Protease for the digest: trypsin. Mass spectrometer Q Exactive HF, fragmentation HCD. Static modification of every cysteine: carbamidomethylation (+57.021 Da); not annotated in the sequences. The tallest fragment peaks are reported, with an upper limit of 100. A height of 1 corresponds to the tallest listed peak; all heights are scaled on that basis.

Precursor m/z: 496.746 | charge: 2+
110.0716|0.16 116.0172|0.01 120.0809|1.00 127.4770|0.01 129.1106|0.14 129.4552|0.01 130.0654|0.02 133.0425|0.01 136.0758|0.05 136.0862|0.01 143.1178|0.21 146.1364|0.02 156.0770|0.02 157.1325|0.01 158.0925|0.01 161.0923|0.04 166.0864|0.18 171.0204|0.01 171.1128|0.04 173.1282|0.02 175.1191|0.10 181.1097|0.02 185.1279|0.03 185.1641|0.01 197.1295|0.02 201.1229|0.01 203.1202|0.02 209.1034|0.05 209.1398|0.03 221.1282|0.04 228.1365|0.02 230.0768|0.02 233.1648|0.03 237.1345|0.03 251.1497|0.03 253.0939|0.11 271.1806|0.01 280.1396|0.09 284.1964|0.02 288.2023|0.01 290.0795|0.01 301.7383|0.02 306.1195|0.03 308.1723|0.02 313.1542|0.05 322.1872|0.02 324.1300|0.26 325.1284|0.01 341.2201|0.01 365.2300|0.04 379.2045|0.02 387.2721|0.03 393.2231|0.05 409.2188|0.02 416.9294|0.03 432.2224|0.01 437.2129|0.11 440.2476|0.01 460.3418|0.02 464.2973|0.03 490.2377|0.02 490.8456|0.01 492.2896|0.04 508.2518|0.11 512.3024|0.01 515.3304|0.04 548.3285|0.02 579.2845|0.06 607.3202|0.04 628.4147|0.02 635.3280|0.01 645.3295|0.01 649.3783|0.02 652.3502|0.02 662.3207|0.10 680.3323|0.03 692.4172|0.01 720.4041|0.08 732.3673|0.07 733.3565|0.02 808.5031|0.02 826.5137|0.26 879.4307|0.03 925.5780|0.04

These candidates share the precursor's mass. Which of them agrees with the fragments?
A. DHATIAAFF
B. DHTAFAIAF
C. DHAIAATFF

Final answer: C, DHAIAATFF. Matched b and y ions: 5 for A, 2 for B and 8 for C.

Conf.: 99%
Fragment assignments: 110.07 [immonium H], 120.08 [immonium F], 157.13 [int(AI-28)], 166.09 [y1], 181.11 [int(HA-28)], 185.13 [int(AI)], 209.10 [int(HA)], 253.09 [b2], 306.12 [b3-18], 313.15 [y2], 322.19 [int(HAI)], 324.13 [b3], 393.22 [int(HAIA)], 409.22 [a4], 437.21 [b4], 490.24 [b5-18], 508.25 [b5], 579.28 [b6], 662.32 [b7-18], 680.33 [b7]